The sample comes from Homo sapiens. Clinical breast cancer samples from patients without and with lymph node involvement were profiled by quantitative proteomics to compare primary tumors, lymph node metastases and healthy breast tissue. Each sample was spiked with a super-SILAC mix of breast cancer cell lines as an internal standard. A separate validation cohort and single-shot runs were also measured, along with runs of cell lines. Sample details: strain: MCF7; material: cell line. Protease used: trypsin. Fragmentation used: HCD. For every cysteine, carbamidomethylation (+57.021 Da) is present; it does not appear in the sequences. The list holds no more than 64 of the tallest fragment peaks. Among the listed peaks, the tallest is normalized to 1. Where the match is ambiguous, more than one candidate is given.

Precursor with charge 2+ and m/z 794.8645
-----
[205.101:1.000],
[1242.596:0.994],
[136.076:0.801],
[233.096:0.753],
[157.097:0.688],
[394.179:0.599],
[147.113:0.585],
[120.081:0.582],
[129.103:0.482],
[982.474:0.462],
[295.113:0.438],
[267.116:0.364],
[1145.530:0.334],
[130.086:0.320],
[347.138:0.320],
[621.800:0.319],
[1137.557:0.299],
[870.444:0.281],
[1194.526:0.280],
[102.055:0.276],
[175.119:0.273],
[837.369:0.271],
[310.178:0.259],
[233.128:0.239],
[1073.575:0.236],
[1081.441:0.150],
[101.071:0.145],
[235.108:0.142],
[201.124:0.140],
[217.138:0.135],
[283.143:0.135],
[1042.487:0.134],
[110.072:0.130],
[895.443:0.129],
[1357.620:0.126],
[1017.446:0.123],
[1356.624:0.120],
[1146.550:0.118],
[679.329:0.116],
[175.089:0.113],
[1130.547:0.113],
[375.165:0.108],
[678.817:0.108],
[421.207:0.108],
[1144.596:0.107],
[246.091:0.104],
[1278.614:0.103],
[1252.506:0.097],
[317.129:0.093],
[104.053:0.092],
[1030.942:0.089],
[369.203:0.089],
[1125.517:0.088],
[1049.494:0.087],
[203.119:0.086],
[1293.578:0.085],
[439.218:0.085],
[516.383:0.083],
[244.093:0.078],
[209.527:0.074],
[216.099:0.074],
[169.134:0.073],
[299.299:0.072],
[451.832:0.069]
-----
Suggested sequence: TMNPYSN[Deamidated]DILEYK, near certain, 99%
Mods: deamidation on N7 | Molecular formula: C70H105N15O25S | Calculated monoisotopic mass: 1587.7127 Da | Mass error: +1.1 ppm | Backbone bonds with an ion: 8 of 12 | Protein: Centrosomal protein of 41 kDa (CEP41, Q9BYV8) | Organism: Homo sapiens | Residues the ladder does not order: T1-M2, N7-L10
Fragment assignments: {"147.113": "y(1)", "310.178": "y(2)", "439.218": "y(3)", "895.443": "y(7)", "982.474": "y(8)", "1145.530": "y(9)", "1242.596": "y(10)", "621.800": "y(10)^2", "1356.624": "y(11)", "678.817": "y(11)^2", "233.096": "b(2)", "347.138": "b(3)", "129.103": "y(1)-18", "130.086": "y(1)-17", "421.207": "y(3)-18", "205.101": "a(2)", "246.091": "internal MN", "375.165": "internal NPY", "102.055": "Imm-E", "104.053": "Imm-M", "136.076": "Imm-Y", "1357.620": "y(11) 13C"}